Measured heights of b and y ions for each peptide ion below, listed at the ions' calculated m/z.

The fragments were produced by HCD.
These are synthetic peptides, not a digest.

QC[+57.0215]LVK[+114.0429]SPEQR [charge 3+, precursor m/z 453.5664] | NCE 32
```text
175.119 / 110 [y(1)]
265.140 / 250 [y(4)++]
289.096 / 110 [b(2)]
303.178 / 260 [y(2)]
402.181 / 100 [b(3)]
429.725 / 50 [y(6)++]
432.220 / 180 [y(3)]
501.249 / 100 [b(4)]
529.273 / 999 [y(4)]
616.305 / 569 [y(5)]
858.443 / 80 [y(6)]
```

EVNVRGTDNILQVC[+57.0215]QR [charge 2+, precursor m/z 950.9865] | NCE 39
```text
175.119 / 789 [y(1)]
229.118 / 340 [b(2)]
303.178 / 170 [y(2)]
343.161 / 599 [b(3)]
463.208 / 270 [y(3)]
549.781 / 90 [b(10)++]
562.277 / 290 [y(4)]
598.331 / 210 [b(5)]
690.335 / 240 [y(5)]
803.419 / 370 [y(6)]
871.427 / 999 [b(8)]
886.465 / 180 [y(15)++]
916.503 / 120 [y(7)]
985.470 / 490 [b(9)]
1030.546 / 859 [y(8)]
1098.554 / 310 [b(10)]
1145.573 / 170 [y(9)]
1211.638 / 230 [b(11)]
1246.621 / 140 [y(10)]
1303.642 / 500 [y(11)]
1339.696 / 330 [b(12)]
```

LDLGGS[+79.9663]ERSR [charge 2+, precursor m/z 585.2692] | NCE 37
```text
175.119 / 360 [y(1)]
229.118 / 999 [b(2)]
262.151 / 260 [y(2)]
342.202 / 60 [b(3)]
414.672 / 40 [y(7)++]
418.252 / 190 [y(3)]
471.214 / 240 [y(8)++]
547.295 / 90 [y(4)]
828.336 / 60 [y(7)]
```

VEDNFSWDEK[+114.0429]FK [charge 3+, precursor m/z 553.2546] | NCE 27
```text
147.113 / 140 [y(1)]
229.118 / 350 [b(2)]
294.181 / 240 [y(2)]
333.184 / 10 [y(4)++]
344.145 / 60 [b(3)]
390.698 / 80 [y(5)++]
458.188 / 240 [b(4)]
483.738 / 140 [y(6)++]
536.319 / 260 [y(3)]
600.788 / 90 [y(8)++]
605.257 / 290 [b(5)]
657.809 / 40 [y(9)++]
665.362 / 400 [y(4)]
692.289 / 130 [b(6)]
715.323 / 180 [y(10)++]
779.844 / 150 [y(11)++]
780.389 / 999 [y(5)]
966.468 / 509 [y(6)]
993.395 / 20 [b(8)]
1053.500 / 290 [y(7)]
1200.568 / 50 [y(8)]
```

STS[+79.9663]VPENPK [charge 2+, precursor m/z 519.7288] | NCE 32
```text
147.113 / 30 [y(1)]
189.087 / 120 [b(2)]
244.166 / 80 [y(2)]
292.656 / 210 [y(5)++]
356.085 / 30 [b(3)]
358.208 / 60 [y(3)]
487.251 / 50 [y(4)]
584.304 / 999 [y(5)]
683.372 / 80 [y(6)]
850.371 / 70 [y(7)]
```

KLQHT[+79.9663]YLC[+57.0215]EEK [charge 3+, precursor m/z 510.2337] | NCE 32
```text
147.113 / 825 [y(1)]
242.186 / 95 [b(2)]
254.156 / 127 [b(4)++]
276.155 / 460 [y(2)]
344.663 / 111 [b(5)++]
370.245 / 159 [b(3)]
405.198 / 222 [y(3)]
421.192 / 127 [y(6)++]
507.304 / 539 [b(4)]
562.752 / 79 [b(8)++]
565.229 / 920 [y(4)]
580.228 / 95 [y(8)++]
678.313 / 999 [y(5)]
700.799 / 174 [y(10)++]
841.376 / 730 [y(6)]
```